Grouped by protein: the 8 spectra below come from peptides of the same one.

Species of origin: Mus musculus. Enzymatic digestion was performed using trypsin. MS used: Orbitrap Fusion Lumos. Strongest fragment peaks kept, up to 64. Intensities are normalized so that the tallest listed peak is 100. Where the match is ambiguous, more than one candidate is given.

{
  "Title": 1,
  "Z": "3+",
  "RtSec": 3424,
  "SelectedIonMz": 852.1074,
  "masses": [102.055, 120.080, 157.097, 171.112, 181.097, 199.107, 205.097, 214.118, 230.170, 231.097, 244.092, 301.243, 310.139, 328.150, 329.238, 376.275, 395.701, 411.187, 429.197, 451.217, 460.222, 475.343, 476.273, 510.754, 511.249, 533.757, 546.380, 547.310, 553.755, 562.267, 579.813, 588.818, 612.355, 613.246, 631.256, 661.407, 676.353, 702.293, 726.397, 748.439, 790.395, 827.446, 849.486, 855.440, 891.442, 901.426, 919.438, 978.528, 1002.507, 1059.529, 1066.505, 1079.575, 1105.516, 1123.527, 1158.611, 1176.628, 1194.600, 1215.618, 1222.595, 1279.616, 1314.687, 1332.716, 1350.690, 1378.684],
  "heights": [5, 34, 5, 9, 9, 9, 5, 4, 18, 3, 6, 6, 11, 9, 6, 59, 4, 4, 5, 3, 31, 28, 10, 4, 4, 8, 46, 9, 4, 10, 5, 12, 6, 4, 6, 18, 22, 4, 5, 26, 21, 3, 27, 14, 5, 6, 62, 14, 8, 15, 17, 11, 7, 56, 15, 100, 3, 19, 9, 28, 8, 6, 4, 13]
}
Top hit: (tmt)-VM(ox)AENEFGVGVPTETSDAVK(tmt)
Reliability: 99%
Close rivals: n/a
Fragment matches: immonium E (102.055), immonium F (120.080), int(GV) (157.097), int(AV) (171.112), int(PT-H2O) (181.097), int(PT) (199.107), int(FG) (205.097), int(GVG) (214.118), whole tag (230.170), int(TE) (231.097), int(EN) (244.092), a1 (301.243), int(PTE-H2O) (310.139), int(PTE) (328.150), b1 (329.238), y1 (376.275), int(PTET) (429.197), y2 (475.343), b2 (476.273), y3 (546.380), b3 (547.310), y9-H2O 2+ (579.813), y9 2+ (588.818), b4-CH4SO (612.355), int(PTETSD) (631.256), y4 (661.407), b4 (676.353), b5-CH4SO (726.397), y5 (748.439), b5 (790.395), y6 (849.486), b6-CH4SO (855.440), a6 (891.442), b6-H2O (901.426), b6 (919.438), y7 (978.528), b7-CH4SO (1002.507), b8-CH4SO (1059.529), b7 (1066.505), y8 (1079.575), b8-H2O (1105.516), b8 (1123.527), y9-H2O (1158.611), y9 (1176.628), a9 (1194.600), b10-CH4SO (1215.618), b9 (1222.595), b10 (1279.616), b11-CH4SO (1314.687), y11 (1332.716), a11 (1350.690), b11 (1378.684)

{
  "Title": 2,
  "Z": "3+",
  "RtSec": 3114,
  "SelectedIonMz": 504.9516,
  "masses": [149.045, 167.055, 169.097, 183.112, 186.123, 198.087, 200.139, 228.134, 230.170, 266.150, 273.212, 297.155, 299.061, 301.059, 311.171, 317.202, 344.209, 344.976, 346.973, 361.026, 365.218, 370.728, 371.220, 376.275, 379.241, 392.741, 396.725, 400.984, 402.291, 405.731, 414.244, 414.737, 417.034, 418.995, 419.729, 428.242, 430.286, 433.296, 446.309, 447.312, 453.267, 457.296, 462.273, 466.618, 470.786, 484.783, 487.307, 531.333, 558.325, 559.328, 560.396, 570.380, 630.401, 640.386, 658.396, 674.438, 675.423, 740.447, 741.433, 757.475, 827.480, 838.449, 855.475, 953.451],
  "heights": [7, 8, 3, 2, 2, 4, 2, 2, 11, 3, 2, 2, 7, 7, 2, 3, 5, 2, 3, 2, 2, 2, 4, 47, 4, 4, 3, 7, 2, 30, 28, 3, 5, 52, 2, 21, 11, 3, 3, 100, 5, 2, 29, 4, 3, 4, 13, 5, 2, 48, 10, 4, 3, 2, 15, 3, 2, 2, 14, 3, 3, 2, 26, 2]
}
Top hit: (tmt)-SLEVT(ph)NIAK(tmt)
Reliability: 99%
Close rivals: n/a
Fragment matches: int(NI-CO) (200.139), int(NI) (228.134), whole tag (230.170), b1 (317.202), y1 (376.275), y5-H3PO4 2+ (379.241), a2 (402.291), b2 (430.286), y2 (447.312), a3 (531.333), b3 (559.328), y3 (560.396), a4 (630.401), b4-H2O (640.386), b4 (658.396), y4 (674.438), b5-H3PO4 (741.433), y5-H3PO4 (757.475), b6-H3PO4 (855.475), b6 (953.451)

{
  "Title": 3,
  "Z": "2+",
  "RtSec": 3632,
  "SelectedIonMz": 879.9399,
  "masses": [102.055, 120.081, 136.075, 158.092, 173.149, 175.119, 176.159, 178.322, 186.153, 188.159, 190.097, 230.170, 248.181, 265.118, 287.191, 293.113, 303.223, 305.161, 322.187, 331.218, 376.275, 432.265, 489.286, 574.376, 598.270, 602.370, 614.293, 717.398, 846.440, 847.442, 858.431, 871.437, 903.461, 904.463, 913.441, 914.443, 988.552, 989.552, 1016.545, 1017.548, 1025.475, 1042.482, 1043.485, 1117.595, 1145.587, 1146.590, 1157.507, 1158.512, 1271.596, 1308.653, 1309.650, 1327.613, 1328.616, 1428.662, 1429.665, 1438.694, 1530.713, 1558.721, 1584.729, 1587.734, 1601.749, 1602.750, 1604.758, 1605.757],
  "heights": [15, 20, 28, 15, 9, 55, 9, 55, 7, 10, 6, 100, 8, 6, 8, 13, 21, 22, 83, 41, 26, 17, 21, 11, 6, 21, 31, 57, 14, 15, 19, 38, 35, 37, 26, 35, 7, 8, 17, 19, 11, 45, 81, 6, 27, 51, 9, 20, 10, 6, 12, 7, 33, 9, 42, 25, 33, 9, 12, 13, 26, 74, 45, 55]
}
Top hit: (tmt)-TTGLDEGLEYEFR
Reliability: 99%
Close rivals: n/a
Fragment matches: immonium E (102.055), immonium F (120.081), immonium Y (136.075), y1-NH3 (158.092), y1 (175.119), whole tag (230.170), int(EY-CO) (265.118), int(EY) (293.113), a1 (303.223), y2-NH3 (305.161), y2 (322.187), b1 (331.218), b2 (432.265), b3 (489.286), a4 (574.376), b4 (602.370), y4 (614.293), b5 (717.398), b6 (846.440), b6 isotope (847.442), b7 (903.461), b7 isotope (904.463), y7 (913.441), a8 (988.552), a8 isotope (989.552), b8 (1016.545), b8 isotope (1017.548), y8 (1042.482), a9 (1117.595), b9 (1145.587), y9 (1157.507), b10 (1308.653), y11 (1327.613), y12 (1428.662)

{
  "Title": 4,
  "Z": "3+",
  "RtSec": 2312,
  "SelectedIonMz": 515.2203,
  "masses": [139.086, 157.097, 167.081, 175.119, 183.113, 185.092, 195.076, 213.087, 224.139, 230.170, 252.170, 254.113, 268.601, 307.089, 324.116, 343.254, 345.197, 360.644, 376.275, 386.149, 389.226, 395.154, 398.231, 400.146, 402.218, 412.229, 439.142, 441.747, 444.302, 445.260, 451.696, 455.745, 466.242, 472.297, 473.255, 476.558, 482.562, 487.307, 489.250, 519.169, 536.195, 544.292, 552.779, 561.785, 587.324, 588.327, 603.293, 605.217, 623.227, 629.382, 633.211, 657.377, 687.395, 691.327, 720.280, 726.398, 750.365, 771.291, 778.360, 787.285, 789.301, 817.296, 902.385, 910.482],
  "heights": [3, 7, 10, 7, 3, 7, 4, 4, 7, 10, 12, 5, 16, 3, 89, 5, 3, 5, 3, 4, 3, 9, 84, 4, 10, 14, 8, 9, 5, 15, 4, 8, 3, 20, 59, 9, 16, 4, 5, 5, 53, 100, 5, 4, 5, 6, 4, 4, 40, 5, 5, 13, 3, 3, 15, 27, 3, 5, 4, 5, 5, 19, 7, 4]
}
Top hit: (tmt)-DGAALS(ph)PSPDC(mmts)R
Reliability: 99%
Close rivals: n/a
Fragment matches: int(PS-CO) (157.097), int(PS-H2O) (167.081), y1 (175.119), int(PS) (185.092), int(PD) (213.087), whole tag (230.170), y4 2+ (268.601), y2-NH3 (307.089), y2 (324.116), b1 (345.197), y6 2+ (360.644), y7-H3PO4 2+ (395.154), b2 (402.218), y3 (439.142), a3 (445.260), y8-H3PO4 2+ (451.696), b3 (473.255), prec-H3PO4 3+ (482.562), y4-NH3 (519.169), y4 (536.195), b4 (544.292), y5-H2O (605.217), y5 (623.227), a5 (629.382), b5 (657.377), y6 (720.280), b6-H3PO4 (726.398), y7-H3PO4 (789.301), y8-H3PO4 (902.385), b8-H3PO4 (910.482)

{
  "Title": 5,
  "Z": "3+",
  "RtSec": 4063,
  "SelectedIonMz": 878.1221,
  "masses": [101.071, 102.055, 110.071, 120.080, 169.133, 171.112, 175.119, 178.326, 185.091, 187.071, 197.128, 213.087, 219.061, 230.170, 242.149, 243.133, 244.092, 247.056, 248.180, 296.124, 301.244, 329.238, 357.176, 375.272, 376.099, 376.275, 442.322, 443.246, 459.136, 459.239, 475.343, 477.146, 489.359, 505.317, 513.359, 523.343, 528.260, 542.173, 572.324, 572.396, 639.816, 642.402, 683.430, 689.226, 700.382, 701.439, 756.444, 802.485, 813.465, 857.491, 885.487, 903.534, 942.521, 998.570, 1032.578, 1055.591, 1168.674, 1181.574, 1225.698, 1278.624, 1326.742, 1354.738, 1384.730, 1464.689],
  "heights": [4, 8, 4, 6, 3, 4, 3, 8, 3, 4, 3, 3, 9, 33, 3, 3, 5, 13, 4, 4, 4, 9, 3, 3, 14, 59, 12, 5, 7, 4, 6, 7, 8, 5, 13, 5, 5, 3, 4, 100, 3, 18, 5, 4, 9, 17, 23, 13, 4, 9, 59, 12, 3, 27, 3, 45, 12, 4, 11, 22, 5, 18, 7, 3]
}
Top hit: (tmt)-VLAENEIGIGEPC(mmts)ETTEPVK(tmt)
Reliability: 99%
Close rivals: n/a
Fragment matches: immonium E (102.055), int(PV-CO) (169.133), int(IG) (171.112), int(GE) (187.071), int(PV) (197.128), int(PC(mmts)-CO) (219.061), whole tag (230.170), int(EI) (243.133), int(EN) (244.092), int(PC(mmts)) (247.056), a1 (301.244), b1 (329.238), int(NEI) (357.176), int(EPC(mmts)) (376.099), y1 (376.275), b2 (442.322), y2 (475.343), int(PC(mmts)ET) (477.146), b3 (513.359), y3 (572.396), y9 2+ (639.816), b4 (642.402), y4-H2O (683.430), y4 (701.439), b5 (756.444), y5 (802.485), a6 (857.491), b6 (885.487), y6 (903.534), b7 (998.570), y7 (1032.578), b8 (1055.591), b9 (1168.674), y8 (1181.574), b10 (1225.698), y9 (1278.624), a11 (1326.742), b11 (1354.738), y11 (1464.689)

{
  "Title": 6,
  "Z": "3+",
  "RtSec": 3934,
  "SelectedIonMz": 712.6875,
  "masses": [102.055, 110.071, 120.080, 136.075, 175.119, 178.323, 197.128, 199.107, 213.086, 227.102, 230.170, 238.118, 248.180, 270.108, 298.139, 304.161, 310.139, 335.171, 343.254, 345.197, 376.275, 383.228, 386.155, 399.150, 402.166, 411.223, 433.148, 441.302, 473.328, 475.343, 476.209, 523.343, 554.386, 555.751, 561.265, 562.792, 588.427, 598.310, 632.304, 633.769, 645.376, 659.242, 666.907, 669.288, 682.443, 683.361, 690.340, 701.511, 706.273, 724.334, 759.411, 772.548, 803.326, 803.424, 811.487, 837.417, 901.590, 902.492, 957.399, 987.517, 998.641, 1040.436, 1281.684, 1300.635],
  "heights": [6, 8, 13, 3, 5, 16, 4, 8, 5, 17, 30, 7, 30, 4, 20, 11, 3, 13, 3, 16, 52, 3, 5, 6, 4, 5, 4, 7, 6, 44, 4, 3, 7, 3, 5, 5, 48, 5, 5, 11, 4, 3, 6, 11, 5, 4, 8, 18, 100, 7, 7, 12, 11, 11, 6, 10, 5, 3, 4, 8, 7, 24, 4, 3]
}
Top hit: (tmt)-DPC(mmts)DPPGT(ph)PEAIIVK(tmt)
Reliability: 99%
Close rivals: n/a
Fragment matches: immonium E (102.055), int(PE-CO) (199.107), int(DP) (213.086), int(PE) (227.102), whole tag (230.170), int(PEA) (298.139), int(DPP) (310.139), b1 (345.197), y1 (376.275), int(PEAI) (411.223), int(PPGT(ph)) (433.148), y2 (475.343), y3 (588.427), int(PPGT(ph)PE) (659.242), y11-H3PO4 2+ (666.907), y4 (701.511), b4 (706.273), y5 (772.548), b5 (803.326), y6 (901.590), b7 (957.399), y7 (998.641), b8-H3PO4 (1040.436)

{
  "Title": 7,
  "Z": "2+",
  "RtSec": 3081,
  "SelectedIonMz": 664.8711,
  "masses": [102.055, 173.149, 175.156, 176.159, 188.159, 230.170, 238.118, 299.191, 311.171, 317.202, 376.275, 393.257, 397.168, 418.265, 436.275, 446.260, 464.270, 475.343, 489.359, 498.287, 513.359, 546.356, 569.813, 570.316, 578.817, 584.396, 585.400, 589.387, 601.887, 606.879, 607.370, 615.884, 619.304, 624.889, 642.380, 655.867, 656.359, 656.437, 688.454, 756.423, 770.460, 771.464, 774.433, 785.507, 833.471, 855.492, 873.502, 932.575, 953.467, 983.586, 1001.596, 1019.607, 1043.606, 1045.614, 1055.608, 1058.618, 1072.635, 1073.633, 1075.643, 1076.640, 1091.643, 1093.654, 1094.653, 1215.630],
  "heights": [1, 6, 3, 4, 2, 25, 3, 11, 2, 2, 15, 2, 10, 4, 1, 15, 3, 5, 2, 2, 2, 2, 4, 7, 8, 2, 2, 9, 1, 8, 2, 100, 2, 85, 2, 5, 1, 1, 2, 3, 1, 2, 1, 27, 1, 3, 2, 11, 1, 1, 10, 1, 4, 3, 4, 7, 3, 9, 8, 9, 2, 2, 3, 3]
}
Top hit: (tmt)-S(ph)FPVNVK(tmt)
Reliability: 99%
Close rivals: n/a
Fragment matches: whole tag (230.170), int(PVN) (311.171), y1 (376.275), y5 2+ (393.257), b1 (397.168), b2-H3PO4 (446.260), y2 (475.343), y3 (589.387), prec-H3PO4 2+ (615.884), b4-H3PO4 (642.380), prec-H2O 2+ (655.867), prec-NH3 2+ (656.359), y4 (688.454), b5-H3PO4 (756.423), y5 (785.507), b6-H3PO4 (855.492), y6 (932.575), b6 (953.467)

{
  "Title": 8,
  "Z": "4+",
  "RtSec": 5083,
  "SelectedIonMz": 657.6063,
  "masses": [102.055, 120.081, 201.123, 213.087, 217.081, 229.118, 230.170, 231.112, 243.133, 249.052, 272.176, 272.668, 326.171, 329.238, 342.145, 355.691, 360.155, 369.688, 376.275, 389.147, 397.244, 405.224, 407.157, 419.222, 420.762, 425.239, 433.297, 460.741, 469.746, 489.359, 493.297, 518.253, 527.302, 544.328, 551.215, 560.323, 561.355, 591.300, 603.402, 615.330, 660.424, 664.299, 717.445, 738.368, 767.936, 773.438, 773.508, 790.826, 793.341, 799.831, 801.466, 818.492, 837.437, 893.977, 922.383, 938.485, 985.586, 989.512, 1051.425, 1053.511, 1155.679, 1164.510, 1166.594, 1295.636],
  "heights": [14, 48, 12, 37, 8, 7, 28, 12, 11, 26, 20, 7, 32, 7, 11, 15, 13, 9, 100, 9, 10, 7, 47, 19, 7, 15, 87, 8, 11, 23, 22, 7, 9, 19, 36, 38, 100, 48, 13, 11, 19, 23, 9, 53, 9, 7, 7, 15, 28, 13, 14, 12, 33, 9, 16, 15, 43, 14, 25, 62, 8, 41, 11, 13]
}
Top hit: (tmt)-VM(ox)DFVTDLEFTVPDLVQGK(tmt)
Reliability: 99%
Close rivals: n/a
Fragment matches: immonium E (102.055), immonium F (120.081), int(VT) (201.123), int(PD) (213.087), int(TD) (217.081), int(DL) (229.118), whole tag (230.170), int(LE) (243.133), y3-NH3 2+ (272.668), int(PDL) (326.171), b1 (329.238), y1 (376.275), int(VPDL) (425.239), y2 (433.297), y7 2+ (493.297), b3-CH4SO (527.302), y3-NH3 (544.328), y3 (561.355), b3 (591.300), y4 (660.424), b4 (738.368), b5-CH4SO (773.438), y5 (773.508), b5 (837.437), b6 (938.485), y7 (985.586), b7-CH4SO (989.512), b7 (1053.511), b8 (1166.594), b9 (1295.636)

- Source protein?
  Titin (Ttn, A2ASS6).